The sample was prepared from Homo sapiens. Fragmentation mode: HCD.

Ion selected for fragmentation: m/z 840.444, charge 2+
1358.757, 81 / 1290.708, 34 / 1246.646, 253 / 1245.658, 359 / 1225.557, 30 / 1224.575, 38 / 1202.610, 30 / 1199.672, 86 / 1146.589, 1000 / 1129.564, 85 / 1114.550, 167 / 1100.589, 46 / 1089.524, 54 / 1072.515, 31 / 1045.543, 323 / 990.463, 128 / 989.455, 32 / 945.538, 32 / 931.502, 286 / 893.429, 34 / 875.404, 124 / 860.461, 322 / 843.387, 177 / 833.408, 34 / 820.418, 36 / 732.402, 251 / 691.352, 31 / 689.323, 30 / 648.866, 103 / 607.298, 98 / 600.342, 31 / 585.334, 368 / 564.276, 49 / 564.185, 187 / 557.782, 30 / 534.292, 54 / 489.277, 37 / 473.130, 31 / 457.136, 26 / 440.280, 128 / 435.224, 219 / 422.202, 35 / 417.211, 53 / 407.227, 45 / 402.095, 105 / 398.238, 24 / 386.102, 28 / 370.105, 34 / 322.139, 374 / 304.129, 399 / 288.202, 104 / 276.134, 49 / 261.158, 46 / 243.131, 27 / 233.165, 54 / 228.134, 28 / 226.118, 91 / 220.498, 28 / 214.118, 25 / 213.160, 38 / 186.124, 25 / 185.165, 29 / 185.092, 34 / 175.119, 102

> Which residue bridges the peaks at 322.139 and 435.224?
A gap of 113.085 fits leucine or isoleucine (L/I), residue mass 113.084.

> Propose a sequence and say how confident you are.
SSFLVTNAQFPAEIR
Reliability: near certain

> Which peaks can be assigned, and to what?
1146.59	y10
304.13	b3-H2O
322.14	b3
585.33	y5
1245.66	y11
1045.54	y9
860.46	y7
931.50	y8
732.40	y6
435.22	b4
288.20	y2
175.12	y1
1129.56	y10-NH3
233.17	FL-CO internal
534.29	b5
417.21	b4-H2O
276.13	QF internal
261.16	FL internal
407.23	a4
213.16	LV internal
820.42	b8
185.17	LV-CO internal

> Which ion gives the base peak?
What appears at m/z 1146.589 is y10, namely the last 10 residues (TNAQFPAEIR), charge 1+.

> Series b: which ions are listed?
b3, b4, b5 and b8.

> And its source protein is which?
S-adenosyl-L-methionine-dependent tRNA 4-demethylwyosine synthase TYW1B (TYW1B, Q6NUM6), residues 443 to 457 (not unique: other genes encoding it, 1).

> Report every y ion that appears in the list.
y1, y2, y5, y6, y7, y8, y9, y10 and y11.